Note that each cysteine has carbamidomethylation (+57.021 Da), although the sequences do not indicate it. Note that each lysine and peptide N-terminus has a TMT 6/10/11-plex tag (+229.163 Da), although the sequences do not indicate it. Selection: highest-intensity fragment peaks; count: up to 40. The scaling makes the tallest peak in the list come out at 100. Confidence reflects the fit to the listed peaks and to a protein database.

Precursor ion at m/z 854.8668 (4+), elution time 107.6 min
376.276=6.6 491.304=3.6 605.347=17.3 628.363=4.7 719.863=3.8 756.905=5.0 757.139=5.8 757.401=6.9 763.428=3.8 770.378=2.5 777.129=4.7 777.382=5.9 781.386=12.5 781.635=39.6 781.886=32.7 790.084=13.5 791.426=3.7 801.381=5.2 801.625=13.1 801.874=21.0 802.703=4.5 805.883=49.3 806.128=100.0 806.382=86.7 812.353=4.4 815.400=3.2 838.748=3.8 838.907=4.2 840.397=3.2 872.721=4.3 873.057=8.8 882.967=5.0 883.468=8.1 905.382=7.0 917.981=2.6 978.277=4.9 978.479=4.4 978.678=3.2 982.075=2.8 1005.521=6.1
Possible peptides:
* VANNYVDGYNVGRIS[Phospho]S[Phospho]HES[Phospho]S[Phospho]INDK: 70%
Measured neutral mass: 3415.438 Da
Peak assignments:
376.276	y1
491.304	y2
605.347	y3
628.363	b4
763.428	a5
791.426	b5
882.967	b14^2+
883.468	b14^2+ isotope
1005.521	b7

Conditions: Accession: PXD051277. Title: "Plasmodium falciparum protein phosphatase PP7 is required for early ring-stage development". Sample from Plasmodium falciparum 3D7. Proteolysis was carried out with trypsin. The peptide ions were fragmented by CID; the mass spectrometer was Orbitrap Eclipse.